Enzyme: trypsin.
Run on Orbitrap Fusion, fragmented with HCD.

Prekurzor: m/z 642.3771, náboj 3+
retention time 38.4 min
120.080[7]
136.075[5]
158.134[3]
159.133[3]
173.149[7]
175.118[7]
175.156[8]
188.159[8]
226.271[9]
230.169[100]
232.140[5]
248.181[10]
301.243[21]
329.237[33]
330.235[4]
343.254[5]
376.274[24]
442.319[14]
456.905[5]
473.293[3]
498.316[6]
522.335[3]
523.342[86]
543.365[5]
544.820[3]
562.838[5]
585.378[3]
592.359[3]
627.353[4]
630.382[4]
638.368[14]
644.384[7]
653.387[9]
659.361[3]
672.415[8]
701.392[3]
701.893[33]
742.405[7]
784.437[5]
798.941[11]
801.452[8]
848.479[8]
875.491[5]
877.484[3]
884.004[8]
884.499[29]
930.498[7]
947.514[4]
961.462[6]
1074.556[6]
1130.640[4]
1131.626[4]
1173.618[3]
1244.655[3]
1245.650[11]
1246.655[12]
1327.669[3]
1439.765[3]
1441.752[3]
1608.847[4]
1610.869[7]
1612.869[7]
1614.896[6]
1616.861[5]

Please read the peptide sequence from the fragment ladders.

The precursor appears at m/z 642.3771 with charge 3+; its neutral mass is 1924.109 Da.

y series | from C-terminus | start H2O + H+ (19.018):
y1 376.274: +357.256 = K(+229.16)
y2 523.342: +147.068 = F
y3 638.368: +115.026 = a mass that would fit D
Gap from the last y ion to MH+: 1286.75 = a stretch of undetermined residues

b ions read from the N-terminal end; the starting point is a proton (1.007):
b1 329.237: +328.230 = V with the terminal +229.16
b2 442.319: +113.082 = L/I
b3 543.365: +101.046 = T
b4 672.415: +129.050 = E
b5 801.452: +129.037 = E
b6 930.498: +129.046 = E

Joining the ladders at b 930.498 and y 638.368: 357.26 = K(+229.16)

These steps get as far as [TMT6plex]-VLTEEEK[TMT6plex][115.026]FK[TMT6plex], leaving the gaps open. L is written for L/I.

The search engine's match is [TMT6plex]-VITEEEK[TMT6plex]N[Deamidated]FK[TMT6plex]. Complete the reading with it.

115.026 = N[Deamidated] (calculated 115.027)
Whole peptide: calculated 1924.113 Da, measured 1924.109.

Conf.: 99%
Ion assignments:
whole tag 230.169
y2 523.342
b8++ 701.893
b1 329.237
y1 376.274
a1 301.243
y3 638.368
b2 442.319
y9++ 798.941
b5 801.452
b4 672.415
b6 930.498
imm. F 120.080
y8++ 742.405
b7++ 644.384
y4++ 498.316
b3 543.365
y5++ 562.838
y6++ 627.353
int. K[TMT6plex]N[Deamidated] 473.293